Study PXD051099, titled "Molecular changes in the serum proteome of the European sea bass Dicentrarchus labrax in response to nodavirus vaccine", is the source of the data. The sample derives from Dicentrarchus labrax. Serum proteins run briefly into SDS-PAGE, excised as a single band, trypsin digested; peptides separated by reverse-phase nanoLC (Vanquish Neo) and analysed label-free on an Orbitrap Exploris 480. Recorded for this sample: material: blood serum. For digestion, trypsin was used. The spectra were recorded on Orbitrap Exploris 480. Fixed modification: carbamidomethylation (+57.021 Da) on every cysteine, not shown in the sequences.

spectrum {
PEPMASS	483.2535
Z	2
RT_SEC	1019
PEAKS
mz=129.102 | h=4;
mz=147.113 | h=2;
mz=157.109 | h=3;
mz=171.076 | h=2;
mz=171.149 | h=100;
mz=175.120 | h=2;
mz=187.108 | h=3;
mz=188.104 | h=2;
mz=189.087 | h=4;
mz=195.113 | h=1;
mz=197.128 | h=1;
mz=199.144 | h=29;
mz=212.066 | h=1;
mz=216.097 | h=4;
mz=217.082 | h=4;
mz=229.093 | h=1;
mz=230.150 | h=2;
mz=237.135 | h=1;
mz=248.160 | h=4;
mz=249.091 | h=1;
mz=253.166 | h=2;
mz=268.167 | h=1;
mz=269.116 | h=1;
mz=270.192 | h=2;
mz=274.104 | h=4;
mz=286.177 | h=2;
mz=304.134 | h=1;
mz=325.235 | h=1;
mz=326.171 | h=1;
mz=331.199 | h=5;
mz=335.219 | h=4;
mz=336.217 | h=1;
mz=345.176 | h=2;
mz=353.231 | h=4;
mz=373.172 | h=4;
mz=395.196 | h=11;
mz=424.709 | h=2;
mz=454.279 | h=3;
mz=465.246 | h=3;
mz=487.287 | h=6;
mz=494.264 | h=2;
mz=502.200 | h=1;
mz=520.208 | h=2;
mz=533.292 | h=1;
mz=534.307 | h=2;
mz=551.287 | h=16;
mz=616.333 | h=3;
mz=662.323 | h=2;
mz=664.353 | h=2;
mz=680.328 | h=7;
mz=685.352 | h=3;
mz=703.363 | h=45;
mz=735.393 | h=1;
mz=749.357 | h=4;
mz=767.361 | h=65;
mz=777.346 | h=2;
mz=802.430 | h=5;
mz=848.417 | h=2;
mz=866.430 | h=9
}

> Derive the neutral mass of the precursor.
Take the m/z, subtract 1.00728, multiply what remains by 2, and you get 964.492 Da.

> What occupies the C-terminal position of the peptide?
K = lysine.

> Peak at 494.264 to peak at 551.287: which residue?
The step is 57.023; glycine (G) has residue mass 57.021 and matches it.

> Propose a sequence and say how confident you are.
VVSEGVM(ox)TK, 99%

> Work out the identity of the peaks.
147.113 is y1 | 248.160 is y2 | 395.196 is y3 | 494.264 is y4 | 551.287 is y5 | 680.328 is y6 | 767.361 is y7 | 866.430 is y8 | 199.144 is b2 | 286.177 is b3 | 129.102 is y1-H2O | 230.150 is y2-H2O | 331.199 is y3-CH4SO | 487.287 is y5-CH4SO | 616.333 is y6-CH4SO | 662.323 is y6-H2O | 703.363 is y7-CH4SO | 749.357 is y7-H2O | 802.430 is y8-CH4SO | 848.417 is y8-H2O | 424.709 is y8-H2O^2+ | 268.167 is b3-H2O | 171.149 is a2 | 187.108 is internal VS | 189.087 is internal SE-CO | 217.082 is internal SE | 249.091 is internal M(ox)T | 274.104 is internal SEG | 304.134 is internal GVM(ox) | 373.172 is internal VSEG

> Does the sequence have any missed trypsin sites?
Zero missed sites.

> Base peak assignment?
m/z 171.149 corresponds to a2, i.e. the first 2 residues (VV), charge 1+, minus CO.

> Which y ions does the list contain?
y1, y2, y3, y4, y5, y6, y7 and y8.